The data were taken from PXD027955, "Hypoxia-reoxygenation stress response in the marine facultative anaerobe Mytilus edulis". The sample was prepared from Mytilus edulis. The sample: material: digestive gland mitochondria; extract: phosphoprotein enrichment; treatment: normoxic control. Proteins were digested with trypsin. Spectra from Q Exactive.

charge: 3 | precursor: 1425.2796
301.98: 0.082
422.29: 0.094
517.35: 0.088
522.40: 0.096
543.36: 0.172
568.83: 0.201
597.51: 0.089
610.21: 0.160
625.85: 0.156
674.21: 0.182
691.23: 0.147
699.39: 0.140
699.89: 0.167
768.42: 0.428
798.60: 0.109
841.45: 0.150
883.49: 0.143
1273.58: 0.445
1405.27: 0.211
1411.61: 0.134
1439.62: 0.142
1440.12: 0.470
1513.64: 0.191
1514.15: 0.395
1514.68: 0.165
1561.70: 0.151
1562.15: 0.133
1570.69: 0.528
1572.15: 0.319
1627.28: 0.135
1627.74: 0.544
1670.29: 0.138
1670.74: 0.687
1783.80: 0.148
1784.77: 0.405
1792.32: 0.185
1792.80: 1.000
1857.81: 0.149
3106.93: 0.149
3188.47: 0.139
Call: GAGM(ox)DNEPFSINFGC(cam)DC(cam)ENETC(cam)AFHFNPRPNEGVVIR, 90%
Precursor mass error: +0.5 ppm
Matched intensity: 31%
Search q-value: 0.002
Protein match: Galectin domain-containing protein (MEDL_66897, A0A8S3VNS3)
Protein positions: 201-237
Order not fixed by the main ion series: G1-E7, P8-F13, G14-D16, C17-A23, F24-H25, P28-R29, P30-E32, G33-R37
Marked peaks:
543.36: y5
568.83: y10²⁺
625.85: y11²⁺
674.21: b7-NH3
691.23: b7
699.39: y12²⁺
699.89: y12²⁺+i
841.45: y14²⁺
883.49: y8
1273.58: y21²⁺
1439.62: y24²⁺
1440.12: y24²⁺+i
1561.70: y26-NH3²⁺
1783.80: y30-NH3²⁺
1792.32: y30²⁺